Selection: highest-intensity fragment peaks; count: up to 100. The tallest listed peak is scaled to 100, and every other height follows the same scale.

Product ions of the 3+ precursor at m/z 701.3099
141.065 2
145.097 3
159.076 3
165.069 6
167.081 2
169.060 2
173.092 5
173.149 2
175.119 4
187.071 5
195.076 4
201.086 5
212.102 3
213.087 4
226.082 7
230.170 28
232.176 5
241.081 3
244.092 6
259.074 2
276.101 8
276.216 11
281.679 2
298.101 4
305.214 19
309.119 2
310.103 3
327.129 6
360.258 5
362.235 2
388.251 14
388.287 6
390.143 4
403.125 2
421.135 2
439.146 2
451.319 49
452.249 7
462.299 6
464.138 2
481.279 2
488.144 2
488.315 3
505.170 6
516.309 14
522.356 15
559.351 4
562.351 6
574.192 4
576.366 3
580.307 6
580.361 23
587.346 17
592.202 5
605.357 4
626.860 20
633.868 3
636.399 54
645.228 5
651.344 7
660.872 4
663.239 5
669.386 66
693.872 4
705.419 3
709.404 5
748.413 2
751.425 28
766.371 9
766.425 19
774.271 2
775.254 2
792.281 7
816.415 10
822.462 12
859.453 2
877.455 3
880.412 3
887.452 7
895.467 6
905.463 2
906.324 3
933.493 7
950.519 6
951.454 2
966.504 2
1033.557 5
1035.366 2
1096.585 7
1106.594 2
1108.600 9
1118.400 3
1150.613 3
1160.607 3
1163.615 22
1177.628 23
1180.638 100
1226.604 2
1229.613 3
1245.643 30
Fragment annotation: {"y1": 451.319, "y2": 580.361, "y3": 709.404, "y4": 766.425, "y5": 895.467, "y6": 966.504, "b2": 276.101, "b3": 390.143, "b4": 505.170, "b5": 592.202, "b6": 663.239, "b7": 792.281, "b8": 906.324, "b9": 1035.366, "y2-H2O": 562.351, "y2-H2O 2+": 281.679, "y4-H2O": 748.413, "y5-H2O": 877.455, "b2-CH4SO": 212.102, "b2-NH3": 259.074, "b4-NH3": 488.144, "b5-H2O": 574.192, "b6-H2O": 645.228, "b7-H2O": 774.271, "b7-NH3": 775.254, "b10-H2O": 1118.400, "intact tag": 305.214}
Likeliest peptide: M(+15.99)QNDSAENETAEGEEK(+304.21), firm
Modifications: oxidation on M1 and a TMTpro tag on K16
Chemical formula: C76[13C]7H133N21[15N]2O38S
Precursor mass error: +0.0 ppm
Explained intensity: 22%
Bond coverage: 14 of 15
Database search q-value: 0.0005
Source protein: Caldesmon 1 (Cald1, E9QA15)
Position in protein: 137-152
Observed mass: 2100.908 Da
Stretches of unproven order: M1-Q2

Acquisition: The biological source of the sample is Mus musculus. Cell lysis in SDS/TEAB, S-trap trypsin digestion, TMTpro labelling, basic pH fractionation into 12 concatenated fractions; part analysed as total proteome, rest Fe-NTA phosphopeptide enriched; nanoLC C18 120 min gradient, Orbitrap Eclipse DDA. Conditions of this sample: material: chondrocytes; extract: total protein (unenriched); fraction: 12. Protease for the digest: trypsin.